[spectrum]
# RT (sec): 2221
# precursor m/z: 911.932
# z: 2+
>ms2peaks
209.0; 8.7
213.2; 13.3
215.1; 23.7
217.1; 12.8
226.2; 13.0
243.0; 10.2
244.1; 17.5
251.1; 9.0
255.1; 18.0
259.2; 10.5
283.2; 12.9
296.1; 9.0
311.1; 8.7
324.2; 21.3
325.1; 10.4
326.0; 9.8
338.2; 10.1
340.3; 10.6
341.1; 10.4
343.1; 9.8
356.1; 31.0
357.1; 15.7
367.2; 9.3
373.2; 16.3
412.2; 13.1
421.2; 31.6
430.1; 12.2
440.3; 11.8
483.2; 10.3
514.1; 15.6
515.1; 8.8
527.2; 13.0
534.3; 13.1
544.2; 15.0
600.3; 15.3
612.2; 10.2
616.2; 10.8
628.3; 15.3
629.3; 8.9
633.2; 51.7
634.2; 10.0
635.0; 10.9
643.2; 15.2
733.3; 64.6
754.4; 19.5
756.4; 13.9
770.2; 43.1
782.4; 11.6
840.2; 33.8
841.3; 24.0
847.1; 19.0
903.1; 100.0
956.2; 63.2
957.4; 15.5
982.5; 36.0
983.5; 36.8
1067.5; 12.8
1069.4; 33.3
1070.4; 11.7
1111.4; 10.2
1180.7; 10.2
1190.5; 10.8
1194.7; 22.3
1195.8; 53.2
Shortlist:
1. DKGENPLIWHPDMDR (high, 99%)
Molecular formula: C79H119N23O25S | Monoisotopic mass: 1821.8468 Da | Matched intensity: 39% | Species: Bacillus subtilis
Assigned peaks: y3 421.2, y5 633.2, y6 770.2, y7 956.2, y8 1069.4, b2 244.1, b4 430.1, b5 544.2, b7 754.4, b10 1190.5, y5-NH3 616.2, b2-H2O 226.2, b3-H2O 283.2, b4-H2O 412.2, b5-NH3 527.2, p-H2O++ 903.1, y5 isotope 634.2, y7 isotope 957.4, y8 isotope 1070.4

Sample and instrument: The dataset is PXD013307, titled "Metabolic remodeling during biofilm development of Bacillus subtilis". Material from Bacillus subtilis subsp. subtilis NCIB 3610 = ATCC 6051 = DSM 10 was analysed. Sample details: strain: NCIB 3610; material: pellicle biofilm cells; time: 28 h. The proteins were cleaved with trypsin. Which fragmentation method? HCD. Fragments were measured at unit resolution, so match them within 0.5 m/z.